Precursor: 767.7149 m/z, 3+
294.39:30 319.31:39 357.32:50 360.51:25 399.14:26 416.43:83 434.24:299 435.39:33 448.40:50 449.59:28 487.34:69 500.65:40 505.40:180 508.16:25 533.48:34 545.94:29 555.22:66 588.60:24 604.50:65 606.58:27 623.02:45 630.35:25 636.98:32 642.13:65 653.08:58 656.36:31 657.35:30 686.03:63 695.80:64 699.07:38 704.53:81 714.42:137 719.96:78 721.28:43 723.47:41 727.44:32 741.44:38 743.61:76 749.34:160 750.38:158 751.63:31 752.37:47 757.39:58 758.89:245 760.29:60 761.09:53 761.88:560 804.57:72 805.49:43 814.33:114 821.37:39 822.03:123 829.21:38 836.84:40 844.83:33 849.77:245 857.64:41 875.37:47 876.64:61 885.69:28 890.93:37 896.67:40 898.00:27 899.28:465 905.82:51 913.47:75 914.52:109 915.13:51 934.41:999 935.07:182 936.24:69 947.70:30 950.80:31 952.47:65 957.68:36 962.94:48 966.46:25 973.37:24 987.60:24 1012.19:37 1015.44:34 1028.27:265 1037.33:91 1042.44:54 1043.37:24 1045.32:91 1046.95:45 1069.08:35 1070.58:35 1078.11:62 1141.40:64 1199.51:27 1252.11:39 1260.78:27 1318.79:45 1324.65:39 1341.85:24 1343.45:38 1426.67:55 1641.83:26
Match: no confident match
Measured neutral mass: 2300.123 Da

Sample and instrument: The sample was prepared from Doryteuthis pealeii. The study asks which proteins underlie pigmentary and structural coloration in squid chromatophore organs. Chromatophores were hand-sorted by color (yellow, red, brown), and their proteins were separated by SDS-PAGE, digested in gel and identified by LC-MS/MS against a chromatophore transcriptome. Granule, pigment and de-pigmented granule samples were also analysed. Sample details: extract: SDS-PAGE in-gel tryptic digest. Cleaved with trypsin. Mass spectrometer LTQ Orbitrap, fragmentation CID. Fragments were measured at unit resolution, so match them within 0.5 m/z.